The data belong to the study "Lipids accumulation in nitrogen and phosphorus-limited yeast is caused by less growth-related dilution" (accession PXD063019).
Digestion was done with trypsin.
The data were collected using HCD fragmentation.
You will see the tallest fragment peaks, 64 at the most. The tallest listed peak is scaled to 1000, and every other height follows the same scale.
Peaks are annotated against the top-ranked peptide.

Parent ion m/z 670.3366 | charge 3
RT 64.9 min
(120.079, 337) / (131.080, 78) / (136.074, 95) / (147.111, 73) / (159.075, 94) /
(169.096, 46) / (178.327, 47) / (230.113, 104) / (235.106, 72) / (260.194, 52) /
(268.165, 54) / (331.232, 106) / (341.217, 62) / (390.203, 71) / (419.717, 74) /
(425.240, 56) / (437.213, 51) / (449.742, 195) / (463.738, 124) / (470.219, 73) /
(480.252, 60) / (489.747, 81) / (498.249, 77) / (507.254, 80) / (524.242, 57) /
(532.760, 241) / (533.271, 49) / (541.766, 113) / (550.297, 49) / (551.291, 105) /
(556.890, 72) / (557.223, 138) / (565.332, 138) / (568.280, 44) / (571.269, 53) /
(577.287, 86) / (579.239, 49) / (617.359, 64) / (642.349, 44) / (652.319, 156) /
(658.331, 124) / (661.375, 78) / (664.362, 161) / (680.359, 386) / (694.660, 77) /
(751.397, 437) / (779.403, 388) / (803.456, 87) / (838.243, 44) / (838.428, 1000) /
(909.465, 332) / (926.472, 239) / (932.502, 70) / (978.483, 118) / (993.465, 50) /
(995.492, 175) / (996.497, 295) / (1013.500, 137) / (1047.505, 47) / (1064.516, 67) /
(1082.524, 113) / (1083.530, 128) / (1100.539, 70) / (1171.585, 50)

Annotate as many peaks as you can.
Imm-F 120.079 | int SA-CO 131.080 | Imm-Y 136.074 | y1 147.111 | int SA 159.075 | b2 230.113 | int FS 235.106 | y2 260.194 | y3 331.232 | b7(2+) 390.203 | y8(2+) 419.717 | int HAID 437.213 | b8(2+) 463.738 | b4 480.252 | y10-H2O(2+) 489.747 | b9-H2O(2+) 498.249 | b9(2+) 507.254 | b10-H2O(2+) 541.766 | b5 551.291 | y5 565.332 | b11-H2O(2+) 577.287 | y6 680.359 | y7 751.397 | b7 779.403 | y8 838.428 | y9 909.465 | b8 926.472 | y10-H2O 978.483 | b9-H2O 995.492 | y10 996.497 | b9 1013.500 | b10-H2O 1082.524 | y11 1083.530 | b10 1100.539

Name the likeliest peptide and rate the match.
TQIHAIDFSSASADYAALK (0.99)

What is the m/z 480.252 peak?
The ion b4 accounts for m/z 480.252: the first 4 residues (TQIH), charge 1+.

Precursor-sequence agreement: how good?
Calc. m/z 670.3373, error -1.1 ppm.